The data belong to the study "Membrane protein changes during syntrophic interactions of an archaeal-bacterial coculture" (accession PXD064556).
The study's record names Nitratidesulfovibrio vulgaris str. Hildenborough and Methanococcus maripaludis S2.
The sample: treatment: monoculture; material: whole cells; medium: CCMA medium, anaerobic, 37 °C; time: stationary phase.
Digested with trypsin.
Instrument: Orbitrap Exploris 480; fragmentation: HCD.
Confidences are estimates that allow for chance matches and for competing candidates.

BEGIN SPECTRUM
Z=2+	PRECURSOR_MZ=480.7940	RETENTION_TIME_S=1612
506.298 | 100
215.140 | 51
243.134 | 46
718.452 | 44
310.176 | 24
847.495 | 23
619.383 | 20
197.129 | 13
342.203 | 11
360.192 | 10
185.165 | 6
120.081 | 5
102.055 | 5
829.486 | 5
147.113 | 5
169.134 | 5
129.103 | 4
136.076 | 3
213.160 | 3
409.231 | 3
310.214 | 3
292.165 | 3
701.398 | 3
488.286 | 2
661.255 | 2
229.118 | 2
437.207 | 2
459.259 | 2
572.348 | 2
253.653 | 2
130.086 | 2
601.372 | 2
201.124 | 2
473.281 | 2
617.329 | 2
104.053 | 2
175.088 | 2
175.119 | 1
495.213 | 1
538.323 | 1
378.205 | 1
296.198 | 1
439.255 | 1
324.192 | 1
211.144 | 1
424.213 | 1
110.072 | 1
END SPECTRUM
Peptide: LEVIPVYK, confident
Modifications: none | Precursor error: +4.4 ppm | Bonds covered: 6 of 7 | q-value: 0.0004 | Protein match: Carbamoyl phosphate synthase large chain (carB, Q6LYH8) | Protein positions: 520-527 | Precursor neutral mass: 959.573 Da | Order not shown by the fragments: P5-V6
Explained peaks: 147.113 [y1], 310.176 [y2], 506.298 [y4], 253.653 [y4(2+)], 619.383 [y5], 718.452 [y6], 847.495 [y7], 243.134 [b2], 342.203 [b3], 129.103 [y1-H2O], 130.086 [y1-NH3], 292.165 [y2-H2O], 488.286 [y4-H2O], 829.486 [y7-H2O], 324.192 [b3-H2O], 215.140 [a2], 169.134 [PV-CO internal], 185.165 [VI-CO internal], 197.129 [PV internal], 201.124 [EV-CO internal], 211.144 [IP internal], 213.160 [VI internal], 229.118 [EV internal], 310.214 [VIP internal], 360.192 [PVY internal], 439.255 [EVIP internal], 473.281 [IPVY internal], 102.055 [E immonium], 136.076 [Y immonium]